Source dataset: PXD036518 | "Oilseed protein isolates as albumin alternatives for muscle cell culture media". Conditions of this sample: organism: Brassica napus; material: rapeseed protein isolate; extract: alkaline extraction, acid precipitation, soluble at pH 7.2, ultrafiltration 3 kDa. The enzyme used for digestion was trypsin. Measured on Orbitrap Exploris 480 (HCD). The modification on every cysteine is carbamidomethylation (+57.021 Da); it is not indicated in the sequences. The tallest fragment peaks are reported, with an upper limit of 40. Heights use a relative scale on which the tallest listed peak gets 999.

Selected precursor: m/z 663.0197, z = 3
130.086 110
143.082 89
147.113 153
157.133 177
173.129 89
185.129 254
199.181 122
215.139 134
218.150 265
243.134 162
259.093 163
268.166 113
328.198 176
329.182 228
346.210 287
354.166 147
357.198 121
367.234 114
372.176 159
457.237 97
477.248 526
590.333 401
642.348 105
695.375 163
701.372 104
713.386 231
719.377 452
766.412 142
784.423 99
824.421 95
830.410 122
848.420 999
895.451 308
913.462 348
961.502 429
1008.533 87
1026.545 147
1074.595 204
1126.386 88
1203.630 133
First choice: IATVEQAAELIEELMQAK
Assignment confidence: confident, 99%
Modified residues: none
Molecular formula: C86H147N21O30S
Monoisotopic mass: 1986.0343 Da
Precursor mass error: +1.5 ppm
Explained intensity: 93%
Bond coverage: 13 of 17
Observed mass: 1986.037 Da
Order not fixed by the main ion series: I1-A2, T3-Q6
Peak annotations: {"848.420": "y7", "477.248": "y4", "719.377": "y6", "961.502": "y8", "590.333": "y5", "913.462": "b9", "895.451": "b9-H2O", "346.210": "y3", "218.150": "y2", "185.129": "b2", "713.386": "b7", "329.182": "y3-NH3", "1074.595": "y9", "157.133": "a2", "328.198": "y3-H2O", "259.093": "internal EE", "695.375": "b7-H2O", "243.134": "internal EL", "372.176": "internal IEE", "147.113": "y1", "1026.545": "b10", "354.166": "internal IEE-H2O", "766.412": "b8-H2O", "215.139": "internal EL-CO", "1203.630": "y10", "830.410": "y7-H2O", "367.234": "b4-H2O", "268.166": "b3-H2O", "130.086": "y1-NH3", "642.348": "b6", "701.372": "y6-H2O", "784.423": "b8", "143.082": "internal AA", "1008.533": "b10-H2O"}